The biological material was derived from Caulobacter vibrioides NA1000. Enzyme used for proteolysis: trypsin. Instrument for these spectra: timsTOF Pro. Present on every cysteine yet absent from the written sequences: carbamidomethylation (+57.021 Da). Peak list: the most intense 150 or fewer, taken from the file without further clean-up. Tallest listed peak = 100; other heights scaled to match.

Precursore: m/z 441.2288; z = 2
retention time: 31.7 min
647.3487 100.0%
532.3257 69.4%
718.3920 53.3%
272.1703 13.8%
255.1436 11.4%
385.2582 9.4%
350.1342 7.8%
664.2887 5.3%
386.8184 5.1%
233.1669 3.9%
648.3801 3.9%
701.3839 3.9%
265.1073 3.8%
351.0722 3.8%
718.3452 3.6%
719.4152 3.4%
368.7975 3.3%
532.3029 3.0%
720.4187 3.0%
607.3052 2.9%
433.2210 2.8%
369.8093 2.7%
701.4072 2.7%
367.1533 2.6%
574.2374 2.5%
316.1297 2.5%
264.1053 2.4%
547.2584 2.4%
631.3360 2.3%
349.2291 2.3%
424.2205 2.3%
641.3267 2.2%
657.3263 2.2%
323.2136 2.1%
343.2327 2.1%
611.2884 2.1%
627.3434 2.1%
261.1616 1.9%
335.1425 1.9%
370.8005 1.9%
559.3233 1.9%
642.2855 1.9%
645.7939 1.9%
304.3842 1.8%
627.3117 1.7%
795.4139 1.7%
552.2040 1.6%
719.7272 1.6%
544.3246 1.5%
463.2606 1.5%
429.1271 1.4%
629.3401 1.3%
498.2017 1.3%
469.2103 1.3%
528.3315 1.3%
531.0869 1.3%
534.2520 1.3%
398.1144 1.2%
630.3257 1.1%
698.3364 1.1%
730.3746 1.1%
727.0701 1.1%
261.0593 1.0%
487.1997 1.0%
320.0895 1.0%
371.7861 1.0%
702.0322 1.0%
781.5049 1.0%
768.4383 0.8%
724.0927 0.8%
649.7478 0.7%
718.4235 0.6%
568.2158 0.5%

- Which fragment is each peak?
  272.1703 y2, 385.2582 y3, 532.3257 y4, 647.3487 y5, 718.3920 y6, 350.1342 b3, 255.1436 y2-17, 629.3401 y5-18, 630.3257 y5-17, 233.1669 int FI-28, 261.1616 int FI

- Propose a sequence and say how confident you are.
  YADFIPR
How sure: 0.99

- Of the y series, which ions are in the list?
  y2, y3, y4, y5 and y6.

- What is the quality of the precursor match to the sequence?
  Taking 441.2294 as the calculated m/z, the error equals -1.4 ppm.